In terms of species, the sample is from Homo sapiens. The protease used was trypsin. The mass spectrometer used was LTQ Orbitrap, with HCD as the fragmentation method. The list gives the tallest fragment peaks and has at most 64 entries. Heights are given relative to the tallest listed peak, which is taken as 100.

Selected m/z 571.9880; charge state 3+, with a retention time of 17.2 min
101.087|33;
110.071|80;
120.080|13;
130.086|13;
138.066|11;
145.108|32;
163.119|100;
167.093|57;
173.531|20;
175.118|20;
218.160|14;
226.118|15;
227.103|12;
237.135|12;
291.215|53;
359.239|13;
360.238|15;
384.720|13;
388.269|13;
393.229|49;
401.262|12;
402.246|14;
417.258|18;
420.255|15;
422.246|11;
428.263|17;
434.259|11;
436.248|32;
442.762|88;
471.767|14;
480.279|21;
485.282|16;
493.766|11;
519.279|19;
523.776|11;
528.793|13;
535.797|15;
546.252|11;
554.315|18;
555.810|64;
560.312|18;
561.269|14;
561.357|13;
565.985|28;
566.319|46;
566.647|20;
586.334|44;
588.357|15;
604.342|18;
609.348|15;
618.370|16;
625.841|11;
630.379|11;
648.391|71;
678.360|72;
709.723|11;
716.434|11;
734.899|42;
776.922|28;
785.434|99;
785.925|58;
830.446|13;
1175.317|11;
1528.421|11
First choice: [iTRAQ4plex]-TLSGTPEVHSNK[iTRAQ4plex]R (99%)
Mods: an iTRAQ 4-plex tag on the N-terminus and an iTRAQ 4-plex tag on K12
Calculated monoisotopic mass: 1712.9413 Da
Precursor error: +0.5 ppm
Matched intensity: 45%
Backbone bonds with an ion: 8 of 12
From protein: Collagen alpha-3(VI) chain (COL6A3, P12111)
Matched peaks: {"H immonium": 110.071, "whole tag": 145.108, "y(1)": 175.118, "a(1)": 218.160, "int(PE)": 227.103, "int(VH)": 237.135, "b(2)": 359.239, "y(5)++": 393.229, "b(3)-H2O": 428.263, "y(6)++": 442.762, "b(4)-H2O": 485.282, "y(8)++": 555.810, "y(3)": 561.357, "precursor-H2O+++": 565.985, "precursor-H2O+++ 13C": 566.319, "b(5)-H2O": 586.334, "b(5)": 604.342, "y(10)-H2O++": 625.841, "y(4)-H2O": 630.379, "y(4)": 648.391, "y(11)++": 678.360, "y(12)++": 734.899}